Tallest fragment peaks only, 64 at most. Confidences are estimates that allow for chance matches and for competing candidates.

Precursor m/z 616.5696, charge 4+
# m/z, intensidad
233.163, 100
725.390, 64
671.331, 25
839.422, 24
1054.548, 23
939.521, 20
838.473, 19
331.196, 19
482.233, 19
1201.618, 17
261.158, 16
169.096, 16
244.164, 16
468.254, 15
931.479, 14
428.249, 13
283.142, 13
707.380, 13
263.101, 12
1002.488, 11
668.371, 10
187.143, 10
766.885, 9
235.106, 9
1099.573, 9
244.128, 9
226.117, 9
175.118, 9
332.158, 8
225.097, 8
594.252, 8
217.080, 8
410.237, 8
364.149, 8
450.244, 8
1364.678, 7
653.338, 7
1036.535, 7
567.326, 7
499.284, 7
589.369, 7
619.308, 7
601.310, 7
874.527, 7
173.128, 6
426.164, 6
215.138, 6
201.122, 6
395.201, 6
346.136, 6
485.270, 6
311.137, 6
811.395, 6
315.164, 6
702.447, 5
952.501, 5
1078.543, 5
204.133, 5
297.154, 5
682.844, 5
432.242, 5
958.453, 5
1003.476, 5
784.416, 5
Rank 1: FIADKLAGDPAYFDTLGTVHSPK
Est. probability: 99%
Mods: none
Elemental formula: C114H171N27O34
Error: +0.5 ppm
Matched intensity: 76%
Bond coverage: 13 of 22
Neutral mass: 2462.249 Da
Order taken from the database: F1-I2, A3-D9, P10-A11, P22-K23
Fragment ions:
* 233.163 = a2
* 725.390 = y7
* 1054.548 = y10
* 939.521 = y9
* 838.473 = y8
* 331.196 = y3
* 1201.618 = y11
* 261.158 = b2
* 169.096 = int PA
* 244.164 = y2
* 468.254 = y4
* 931.479 = b9
* 428.249 = int IADK
* 283.142 = int YF-CO
* 707.380 = y7-H2O
* 263.101 = int FD
* 668.371 = y6
* 187.143 = int TL-CO
* 766.885 = y14 2+
* 235.106 = int AY
* 1099.573 = b11
* 244.128 = int DK
* 226.117 = y4-NH3 2+
* 332.158 = int PAY
* 225.097 = int HS
* 594.252 = int PAYFD
* 217.080 = int DT
* 364.149 = int FDT
* 450.244 = y4-H2O
* 1364.678 = y12
* 1036.535 = y10-H2O
* 567.326 = y5
* 601.310 = y11 2+
* 173.128 = int TV-CO
* 426.164 = int YFD
* 215.138 = int TL
* 201.122 = int TV
* 395.201 = int GTVH
* 346.136 = int FDT-H2O
* 311.137 = int YF
* 315.164 = int ADK
* 682.844 = y12 2+

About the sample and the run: The biological source of the sample is Phaeodactylum tricornutum. Recorded for this sample: material: cells. Proteolysis: trypsin. The instrument in this experiment was Q Exactive Plus.